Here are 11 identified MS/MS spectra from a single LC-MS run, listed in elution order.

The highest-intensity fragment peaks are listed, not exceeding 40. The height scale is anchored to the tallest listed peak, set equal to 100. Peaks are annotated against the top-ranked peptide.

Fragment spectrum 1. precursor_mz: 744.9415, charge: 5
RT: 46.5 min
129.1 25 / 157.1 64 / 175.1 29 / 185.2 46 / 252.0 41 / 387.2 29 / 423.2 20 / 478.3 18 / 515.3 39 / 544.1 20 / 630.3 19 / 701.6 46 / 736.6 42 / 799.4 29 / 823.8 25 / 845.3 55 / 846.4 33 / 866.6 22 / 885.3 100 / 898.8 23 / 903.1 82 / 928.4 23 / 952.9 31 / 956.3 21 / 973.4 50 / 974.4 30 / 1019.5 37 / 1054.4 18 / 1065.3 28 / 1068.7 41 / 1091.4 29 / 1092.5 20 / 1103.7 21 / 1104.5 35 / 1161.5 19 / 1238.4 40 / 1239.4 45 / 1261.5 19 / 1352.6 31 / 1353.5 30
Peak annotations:
157.1 a2 or y1-H2O
175.1 y1
185.2 b2
387.2 y3
423.2 y7++
515.3 y4
544.1 y9++
630.3 y5
701.6 y12++
845.3 y7
846.4 y7 M+1
866.6 y22+++
973.4 y8
974.4 y8 M+1
1019.5 y26+++
1103.7 y19++
Plausible peptides:
1) LASEQHAEEEEDFAEERYGVPSMIQSQDKPDR: 0.90
Error: +1.8 ppm
Backbone bonds with an ion: 12 of 31

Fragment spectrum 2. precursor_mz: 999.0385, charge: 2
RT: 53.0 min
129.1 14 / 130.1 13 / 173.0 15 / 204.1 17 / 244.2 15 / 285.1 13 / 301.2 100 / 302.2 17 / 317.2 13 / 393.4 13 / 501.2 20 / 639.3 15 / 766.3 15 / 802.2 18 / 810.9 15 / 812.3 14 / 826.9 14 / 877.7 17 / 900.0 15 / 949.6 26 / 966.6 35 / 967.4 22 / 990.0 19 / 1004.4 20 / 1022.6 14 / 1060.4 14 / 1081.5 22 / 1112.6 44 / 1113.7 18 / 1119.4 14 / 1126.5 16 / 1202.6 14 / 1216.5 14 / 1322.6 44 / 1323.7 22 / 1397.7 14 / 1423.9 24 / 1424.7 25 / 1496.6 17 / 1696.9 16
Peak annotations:
129.1 y1-H2O
173.0 a2
204.1 y2
244.2 a3
301.2 y3
501.2 y5
810.9 y15-H2O++
990.0 parent-H2O++
1112.6 y10
1113.7 y10 M+1
1322.6 y12
1323.7 y12 M+1
1423.9 y13
1696.9 b16
Plausible peptides:
1) SLASSQTPIPYHTISIPGK: 0.90
Error: -0.2 ppm
Backbone bonds with an ion: 6 of 18

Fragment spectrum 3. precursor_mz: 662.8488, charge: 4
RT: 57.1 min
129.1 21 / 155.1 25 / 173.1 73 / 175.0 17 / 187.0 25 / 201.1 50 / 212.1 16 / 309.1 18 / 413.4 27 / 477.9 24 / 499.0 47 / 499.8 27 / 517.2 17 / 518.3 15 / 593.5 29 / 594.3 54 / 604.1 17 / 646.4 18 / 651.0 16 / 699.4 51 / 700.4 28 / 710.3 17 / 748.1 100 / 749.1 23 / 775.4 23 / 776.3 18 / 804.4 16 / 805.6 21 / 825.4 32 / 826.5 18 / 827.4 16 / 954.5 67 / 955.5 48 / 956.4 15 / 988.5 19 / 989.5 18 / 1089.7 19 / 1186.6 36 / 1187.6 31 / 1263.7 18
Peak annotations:
173.1 a2
175.0 y1
201.1 b2
499.0 y13+++
517.2 y4
594.3 y10++
646.4 y5
651.0 y11++
699.4 y12++
748.1 y13++
775.4 y6
825.4 b22+++
988.5 y8
1089.7 y9
1186.6 y10
1187.6 y10 M+1
Plausible peptides:
1) AEPVRPIFDEPPNPTNVEETLKR: 0.99
Error: +2.1 ppm
Backbone bonds with an ion: 11 of 22

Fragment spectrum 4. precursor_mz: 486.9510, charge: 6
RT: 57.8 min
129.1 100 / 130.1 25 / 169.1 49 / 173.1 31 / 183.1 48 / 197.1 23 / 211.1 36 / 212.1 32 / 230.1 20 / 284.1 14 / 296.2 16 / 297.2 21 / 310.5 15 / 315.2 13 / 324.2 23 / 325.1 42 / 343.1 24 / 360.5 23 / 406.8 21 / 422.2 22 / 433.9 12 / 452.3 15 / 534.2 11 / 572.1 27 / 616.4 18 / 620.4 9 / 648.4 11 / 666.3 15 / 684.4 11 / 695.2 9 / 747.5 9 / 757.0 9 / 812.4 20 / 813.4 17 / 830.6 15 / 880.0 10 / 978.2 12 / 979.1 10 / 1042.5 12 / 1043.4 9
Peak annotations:
129.1 y1-H2O
230.1 b3
284.1 y2
315.2 a4
325.1 b4-H2O
343.1 b4
406.8 y7++
422.2 b5-H2O
616.4 y5
695.2 y19+++
757.0 y14++
812.4 y7
830.6 y15++
978.2 y18++
1042.5 y9
1043.4 y9 M+1
Plausible peptides:
1) AASIPAPLIKPVVFAGKDVTEPVKGFHK: 0.90
Error: -0.5 ppm
Backbone bonds with an ion: 10 of 27

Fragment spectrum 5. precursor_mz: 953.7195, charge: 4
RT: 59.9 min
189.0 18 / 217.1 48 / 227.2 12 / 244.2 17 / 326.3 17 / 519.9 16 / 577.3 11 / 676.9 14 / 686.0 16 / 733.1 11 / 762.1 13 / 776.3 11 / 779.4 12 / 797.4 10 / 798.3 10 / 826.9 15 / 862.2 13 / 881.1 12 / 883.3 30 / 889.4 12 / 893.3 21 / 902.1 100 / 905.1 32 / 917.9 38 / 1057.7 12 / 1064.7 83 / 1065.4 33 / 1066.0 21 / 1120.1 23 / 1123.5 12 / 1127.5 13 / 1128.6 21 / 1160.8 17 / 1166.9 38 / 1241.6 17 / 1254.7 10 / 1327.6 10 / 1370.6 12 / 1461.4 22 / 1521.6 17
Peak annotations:
189.0 a2
217.1 b2
733.1 y13++
797.4 y7
902.1 y17++
1064.7 y20++
1128.6 y21++
1327.6 y12
1521.6 y14
Plausible peptides:
1) SEVPNVEHPPALTANQPEVPAIGHSDTQVASYTEAR: 0.90
Error: +1.0 ppm
Backbone bonds with an ion: 8 of 35

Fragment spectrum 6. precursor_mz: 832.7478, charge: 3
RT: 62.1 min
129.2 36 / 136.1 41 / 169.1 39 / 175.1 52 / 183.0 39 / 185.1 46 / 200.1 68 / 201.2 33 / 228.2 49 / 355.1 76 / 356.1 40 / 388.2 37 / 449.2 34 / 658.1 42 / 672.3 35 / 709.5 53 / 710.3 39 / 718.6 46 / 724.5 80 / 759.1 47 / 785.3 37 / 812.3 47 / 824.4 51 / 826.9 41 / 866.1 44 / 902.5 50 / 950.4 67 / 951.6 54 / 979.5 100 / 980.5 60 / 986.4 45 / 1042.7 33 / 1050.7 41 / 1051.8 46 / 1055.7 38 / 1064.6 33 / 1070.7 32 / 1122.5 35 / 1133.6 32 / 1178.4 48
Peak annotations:
175.1 y1
185.1 b2
709.5 y18+++
759.1 y13++
826.9 parent-H2O+++
979.5 y8
1050.7 y9
Plausible peptides:
1) (ac)-AAGEHWQSALSEHALFSSLKER: 0.90
Error: +0.9 ppm
Backbone bonds with an ion: 6 of 21

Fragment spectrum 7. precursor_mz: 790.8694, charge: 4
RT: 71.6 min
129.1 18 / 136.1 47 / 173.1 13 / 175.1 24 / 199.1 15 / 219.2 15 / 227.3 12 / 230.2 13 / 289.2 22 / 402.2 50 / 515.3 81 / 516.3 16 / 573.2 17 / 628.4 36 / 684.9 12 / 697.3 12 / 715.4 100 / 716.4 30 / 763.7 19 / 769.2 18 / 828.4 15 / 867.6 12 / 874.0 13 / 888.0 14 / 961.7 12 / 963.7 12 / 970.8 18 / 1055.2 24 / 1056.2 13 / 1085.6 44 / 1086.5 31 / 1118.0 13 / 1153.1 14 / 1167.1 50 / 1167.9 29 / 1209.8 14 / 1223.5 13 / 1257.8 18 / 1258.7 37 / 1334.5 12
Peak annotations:
175.1 y1
402.2 b7++
628.4 y5
715.4 y6
716.4 y6 M+1
828.4 y7
867.6 y8-H2O
970.8 b17++
1167.1 b21++
1223.5 b22++
Plausible peptides:
1) QHHSEALSFGSSWEVEEECCGISVQILR: 0.90
Error: +3.0 ppm
Backbone bonds with an ion: 6 of 27
Protein: PH domain leucine-rich repeat-containing protein phosphatase 2 (XELAEV_18004713mg, A0AA97PZA0)

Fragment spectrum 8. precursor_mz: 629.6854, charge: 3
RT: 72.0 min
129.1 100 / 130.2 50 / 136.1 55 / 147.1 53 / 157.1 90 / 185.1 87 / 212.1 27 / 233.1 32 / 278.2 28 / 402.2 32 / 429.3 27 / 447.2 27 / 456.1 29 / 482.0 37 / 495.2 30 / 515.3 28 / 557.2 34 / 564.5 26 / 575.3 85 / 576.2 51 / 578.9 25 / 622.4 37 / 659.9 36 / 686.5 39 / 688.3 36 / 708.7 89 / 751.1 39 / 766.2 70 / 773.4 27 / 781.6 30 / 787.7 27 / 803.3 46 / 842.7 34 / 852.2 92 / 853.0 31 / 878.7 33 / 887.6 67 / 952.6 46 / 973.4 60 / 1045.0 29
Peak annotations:
129.1 y1-H2O
147.1 y1
157.1 a2
185.1 b2
278.2 y2
402.2 y7++
575.3 y5
688.3 y6
708.7 y13++
766.2 y14++
803.3 y7
852.2 y16++
887.6 y17++
973.4 y9
Plausible peptides:
1) IAATNPAFKGIDIPSLMK: 0.99
Error: +0.4 ppm
Backbone bonds with an ion: 10 of 17

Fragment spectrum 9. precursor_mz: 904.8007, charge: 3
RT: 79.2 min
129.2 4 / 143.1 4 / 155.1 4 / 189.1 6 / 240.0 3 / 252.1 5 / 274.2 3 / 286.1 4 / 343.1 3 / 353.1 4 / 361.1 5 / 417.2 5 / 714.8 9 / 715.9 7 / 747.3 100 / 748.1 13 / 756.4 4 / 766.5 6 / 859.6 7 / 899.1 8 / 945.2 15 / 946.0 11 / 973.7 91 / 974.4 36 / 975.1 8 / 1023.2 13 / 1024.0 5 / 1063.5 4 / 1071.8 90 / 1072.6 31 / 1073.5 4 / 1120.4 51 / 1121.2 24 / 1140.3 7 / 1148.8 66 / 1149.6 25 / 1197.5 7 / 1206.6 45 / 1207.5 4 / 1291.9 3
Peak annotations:
189.1 b2
274.2 a3
417.2 b4
714.8 y22+++
747.3 y23+++
756.4 y8
859.6 y17++
899.1 parent-H2O+++
945.2 y19++
973.7 y20++
1023.2 y21++
1071.8 y22++
1120.4 y23++
1148.8 y24++
1206.6 y25++
Plausible peptides:
1) MGIDGPPVGGNSSLGSINRFPSGLGLGR: 0.90
Error: -0.4 ppm
Backbone bonds with an ion: 10 of 27

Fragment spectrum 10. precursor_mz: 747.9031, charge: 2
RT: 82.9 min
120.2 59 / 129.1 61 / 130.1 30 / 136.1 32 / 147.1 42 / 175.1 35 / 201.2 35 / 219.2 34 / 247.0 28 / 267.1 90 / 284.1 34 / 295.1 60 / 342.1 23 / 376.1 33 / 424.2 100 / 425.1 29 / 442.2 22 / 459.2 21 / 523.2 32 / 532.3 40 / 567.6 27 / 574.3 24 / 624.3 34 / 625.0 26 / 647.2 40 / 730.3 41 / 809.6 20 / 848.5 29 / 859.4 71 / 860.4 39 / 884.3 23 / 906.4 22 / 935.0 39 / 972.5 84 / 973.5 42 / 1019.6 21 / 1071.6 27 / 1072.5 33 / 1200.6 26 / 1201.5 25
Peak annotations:
129.1 y1-H2O
147.1 y1
267.1 a2
284.1 y2
295.1 b2
424.2 b3
425.1 b3 M+1
523.2 b4
532.3 y4
647.2 y5
848.5 b7
859.4 y7
860.4 y7 M+1
972.5 y8
973.5 y8 M+1
1071.6 y9
1200.6 y10
Plausible peptides:
1) FFEVILVDTFHK: 0.99
Error: -0.1 ppm
Backbone bonds with an ion: 8 of 11
Protein: Ribosomal protein L15 (rpl15.L, Q7ZWZ7)

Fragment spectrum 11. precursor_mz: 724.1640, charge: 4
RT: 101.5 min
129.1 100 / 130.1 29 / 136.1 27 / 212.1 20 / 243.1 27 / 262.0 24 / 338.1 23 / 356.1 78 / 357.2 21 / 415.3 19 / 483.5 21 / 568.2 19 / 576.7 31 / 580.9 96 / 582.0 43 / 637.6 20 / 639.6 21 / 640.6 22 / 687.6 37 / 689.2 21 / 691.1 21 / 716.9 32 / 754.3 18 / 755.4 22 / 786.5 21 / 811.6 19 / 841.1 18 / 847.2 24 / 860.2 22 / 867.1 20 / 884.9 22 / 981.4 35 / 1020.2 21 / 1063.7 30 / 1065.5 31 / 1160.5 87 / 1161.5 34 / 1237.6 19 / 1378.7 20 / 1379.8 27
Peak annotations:
129.1 y1-H2O
243.1 b3
262.0 y2
338.1 b4-H2O
356.1 b4
357.2 b4 M+1
415.3 y7++
580.9 y10++
637.6 y11++ or b18-H2O+++
689.2 b19+++
754.3 b14++
884.9 y23+++
981.4 y17++
1063.7 y9
1160.5 y10
1161.5 y10 M+1
Plausible peptides:
1) GGKIPNPIRSWVDSILPPHILEVIDK: 0.90
Error: +1.5 ppm
Backbone bonds with an ion: 8 of 25

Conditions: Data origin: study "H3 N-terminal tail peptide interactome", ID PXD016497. Sample: Xenopus laevis. Streptavidin beads carrying biotinylated H3.3 tail peptides incubated with interphase or mitotic egg extracts, washed, on-bead trypsin/LysC digestion, C18 StageTip desalting; RSLCnano nanoLC coupled to an Orbitrap Fusion Tribrid; Sequest HF search (Proteome Discoverer). Experimental condition: material: egg extract; extract: biotinylated H3.3 N-terminal tail peptide pull-down, streptavidin beads. The digest was prepared with trypsin. Tandem mass spectra were obtained by HCD. Fragment tolerance: 0.5 m/z.